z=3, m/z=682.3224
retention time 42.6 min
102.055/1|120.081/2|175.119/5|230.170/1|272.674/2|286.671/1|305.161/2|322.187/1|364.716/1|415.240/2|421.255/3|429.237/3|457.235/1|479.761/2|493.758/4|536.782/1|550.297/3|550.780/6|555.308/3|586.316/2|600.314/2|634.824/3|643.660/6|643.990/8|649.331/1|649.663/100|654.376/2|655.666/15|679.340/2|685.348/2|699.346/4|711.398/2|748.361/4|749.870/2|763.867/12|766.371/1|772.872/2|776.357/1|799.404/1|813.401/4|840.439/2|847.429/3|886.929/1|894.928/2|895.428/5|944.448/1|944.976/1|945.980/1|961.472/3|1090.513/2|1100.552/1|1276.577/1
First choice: [TMT6plex]-GREVGEENVS[Phospho]EEVFR
Match confidence: 0.99
PTMs: a TMT 6/10/11-plex tag on the N-terminus and phosphorylation on S10 | Calculated mass: 2043.9466 Da | Share of listed intensity explained: 75% | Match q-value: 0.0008 | From protein: Histidine-rich calcium-binding protein (Hrc, Q9WVE4) | Location: 95-109 | Neutral mass: 2043.945 Da | Cleavage: one end was not made by the enzyme
Interpreted peaks: prec-H3PO4^3 = 649.663, b12-H3PO4^2 = 763.867, b8^2 = 550.780, y1 = 175.119, y6-H3PO4 = 748.361, b11-H3PO4^2 = 699.346, b13-H3PO4^2 = 813.401, b7^2 = 493.758, y8-H3PO4 = 961.472, b10-H3PO4^2 = 634.824, b6^2 = 429.237, y3 = 421.255, y7-H3PO4 = 847.429, b3-NH3 = 555.308, y4 = 550.297, b5-NH3 = 711.398, y2-NH3 = 305.161, b4-NH3 = 654.376, b6-NH3 = 840.439, y5 = 679.340, imm. F = 120.081, b9^2 = 600.314, y9-H3PO4 = 1090.513, y2 = 322.187, tag ion = 230.170, imm. E = 102.055, y11-H3PO4 = 1276.577, b14-H3PO4^2 = 886.929, b8 = 1100.552, b5^2 = 364.716, b3^2 = 286.671

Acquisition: Sampled organism(s): Mus musculus. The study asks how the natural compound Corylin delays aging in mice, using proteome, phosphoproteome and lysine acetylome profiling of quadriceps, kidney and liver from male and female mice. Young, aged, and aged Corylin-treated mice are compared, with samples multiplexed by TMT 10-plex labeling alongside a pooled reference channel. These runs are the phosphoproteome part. Sample conditions: strain: C57BL/6J; material: quadriceps muscle; extract: TiO2 phosphopeptide enrichment (acetyl-lysine flow-through); sex: female; mixed groups: young, aged, aged + Corylin, pooled reference. The peptides result from digestion with trypsin. The instrument used was Orbitrap Fusion Lumos.